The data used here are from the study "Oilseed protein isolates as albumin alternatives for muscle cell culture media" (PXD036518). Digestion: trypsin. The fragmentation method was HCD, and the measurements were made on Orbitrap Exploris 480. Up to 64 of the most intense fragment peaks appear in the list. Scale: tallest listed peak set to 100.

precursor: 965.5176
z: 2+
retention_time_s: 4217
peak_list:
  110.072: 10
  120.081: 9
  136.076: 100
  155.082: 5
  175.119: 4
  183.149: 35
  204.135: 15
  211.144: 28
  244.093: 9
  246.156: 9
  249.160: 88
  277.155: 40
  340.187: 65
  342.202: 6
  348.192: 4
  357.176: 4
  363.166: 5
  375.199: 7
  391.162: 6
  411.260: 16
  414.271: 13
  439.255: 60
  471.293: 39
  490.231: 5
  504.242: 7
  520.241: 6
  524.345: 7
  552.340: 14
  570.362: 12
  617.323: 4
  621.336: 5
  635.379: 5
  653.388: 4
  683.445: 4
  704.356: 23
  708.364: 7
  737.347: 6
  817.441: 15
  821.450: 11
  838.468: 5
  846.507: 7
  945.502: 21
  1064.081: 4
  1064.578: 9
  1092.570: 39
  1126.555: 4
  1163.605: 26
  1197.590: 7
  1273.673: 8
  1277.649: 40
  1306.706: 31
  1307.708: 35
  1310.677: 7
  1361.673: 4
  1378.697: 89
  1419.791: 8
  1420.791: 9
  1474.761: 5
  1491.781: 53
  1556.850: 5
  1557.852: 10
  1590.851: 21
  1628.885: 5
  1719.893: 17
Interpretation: PLEVITNAFQISLEEAR (50%); PLEVLTNAFQISLEEAR (50%)
These differ only by I and L, which have the same mass.
Measured neutral mass: 1929.021 Da
Annotation, assuming the first:
120.081,imm F
175.119,y1
183.149,a2
211.144,b2
246.156,y2
340.187,b3
342.202,internal-LEV
375.199,y3
411.260,a4
439.255,b4
504.242,y4
524.345,a5
552.340,b5
617.323,y5
635.379,b6-H2O
653.388,b6
704.356,y6
817.441,y7
838.468,b8
945.502,y8
1092.570,y9
1163.605,y10
1277.649,y11
1361.673,y12-NH3
1378.697,y12
1474.761,y13-NH3
1491.781,y13
1590.851,y14
1719.893,y15